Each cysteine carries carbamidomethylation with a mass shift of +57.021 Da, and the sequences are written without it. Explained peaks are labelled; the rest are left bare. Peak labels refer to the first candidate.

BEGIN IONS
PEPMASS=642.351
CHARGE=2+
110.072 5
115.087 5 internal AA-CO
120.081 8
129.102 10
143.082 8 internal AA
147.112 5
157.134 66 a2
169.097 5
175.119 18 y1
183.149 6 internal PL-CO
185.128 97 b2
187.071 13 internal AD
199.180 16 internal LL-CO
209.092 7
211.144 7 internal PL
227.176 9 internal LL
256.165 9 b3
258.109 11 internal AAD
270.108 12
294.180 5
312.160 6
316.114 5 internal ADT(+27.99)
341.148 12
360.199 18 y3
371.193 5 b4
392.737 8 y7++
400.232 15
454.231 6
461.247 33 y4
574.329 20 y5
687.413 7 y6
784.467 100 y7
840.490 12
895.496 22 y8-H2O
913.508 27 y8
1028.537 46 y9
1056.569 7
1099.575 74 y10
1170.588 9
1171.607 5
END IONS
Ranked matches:
1. LAADT(+27.99)PLLTGQR [very likely, 90%]
Calculated monoisotopic mass: 1282.6881 Da | Intensity explained: 83% | Backbone bonds with an ion: 9 of 11 | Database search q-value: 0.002 | Precursor neutral mass: 1282.687 Da | Residues whose order the peaks leave open: L1-A2, G10-Q11

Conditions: Sample: Brachypodium distachyon. The proteins were cleaved with trypsin. Instrument = Q Exactive HF. These are deconvoluted peaks, so an ion of higher charge, the precursor included, can appear at its 1+ m/z.